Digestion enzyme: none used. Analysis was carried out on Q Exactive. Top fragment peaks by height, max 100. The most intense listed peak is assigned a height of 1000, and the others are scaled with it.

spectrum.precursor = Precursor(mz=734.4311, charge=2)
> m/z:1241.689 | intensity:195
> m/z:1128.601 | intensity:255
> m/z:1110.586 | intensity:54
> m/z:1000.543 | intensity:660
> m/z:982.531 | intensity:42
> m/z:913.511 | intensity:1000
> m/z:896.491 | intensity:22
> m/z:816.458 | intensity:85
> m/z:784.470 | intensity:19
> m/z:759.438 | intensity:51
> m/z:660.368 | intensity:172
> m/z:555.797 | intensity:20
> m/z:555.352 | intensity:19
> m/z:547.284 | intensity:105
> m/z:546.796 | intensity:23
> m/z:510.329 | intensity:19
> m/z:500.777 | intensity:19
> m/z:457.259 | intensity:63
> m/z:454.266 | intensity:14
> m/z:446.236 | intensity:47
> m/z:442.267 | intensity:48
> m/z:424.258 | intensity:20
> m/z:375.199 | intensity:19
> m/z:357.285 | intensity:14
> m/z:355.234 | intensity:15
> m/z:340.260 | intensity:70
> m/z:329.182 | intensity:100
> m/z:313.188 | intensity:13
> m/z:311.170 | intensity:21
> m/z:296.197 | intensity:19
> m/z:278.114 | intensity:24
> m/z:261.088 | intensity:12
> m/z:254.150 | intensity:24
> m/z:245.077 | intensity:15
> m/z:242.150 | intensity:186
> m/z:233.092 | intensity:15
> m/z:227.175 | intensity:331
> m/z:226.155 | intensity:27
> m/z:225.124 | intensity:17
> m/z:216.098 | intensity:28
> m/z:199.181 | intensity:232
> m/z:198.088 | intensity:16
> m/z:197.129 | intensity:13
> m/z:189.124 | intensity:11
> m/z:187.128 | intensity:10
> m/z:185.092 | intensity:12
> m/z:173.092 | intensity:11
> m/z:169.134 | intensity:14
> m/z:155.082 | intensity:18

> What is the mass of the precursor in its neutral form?
Taking the proton mass 1.00728 off the m/z and then multiplying by 2 gives 1466.848 Da.

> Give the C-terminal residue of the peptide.
E, that is, glutamate.

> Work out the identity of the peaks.
| m/z | ion |
|---|---|
| 375.20 | y3 +ARE |
| 446.24 | y4 +A |
| 547.28 | y5 +T |
| 660.37 | y6 +L |
| 759.44 | y7 +V |
| 816.46 | y8 +G |
| 913.51 | y9 +P |
| 457.26 | y9²⁺ |
| 1000.54 | y10 +S |
| 500.78 | y10²⁺ |
| 1128.60 | y11 +Q |
| 1241.69 | y12 +L |
| 227.18 | b2 +LL |
| 340.26 | b3 +L |
| 555.35 | b5 +QS |
| 896.49 | y9-NH3 |
| 982.53 | y10-H2O |
| 1110.59 | y11-H2O |
| 555.80 | y11-H2O²⁺ |
| 199.18 | a2 |
| 155.08 | PG internal |
| 173.09 | TA internal |
| 185.09 | SP internal |
| 198.09 | QS-H2O internal |
| 216.10 | QS internal |
| 242.15 | LQ internal |
| 254.15 | PGV internal |
| 311.17 | LQS-H2O internal |
| 329.18 | LQS internal |
| 355.23 | LLQ internal |
| 442.27 | LLQS internal |

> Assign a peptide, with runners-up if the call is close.
LLLQSPGVLTAARE (prob. 99%)

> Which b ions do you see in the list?
b2, b3 and b5.

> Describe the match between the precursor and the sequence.
The calculated m/z comes out at 734.4301, for an error of +1.3 ppm.

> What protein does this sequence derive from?
Protein EVI2A (Evi2a, P20934, Mus musculus), residues 199 to 212.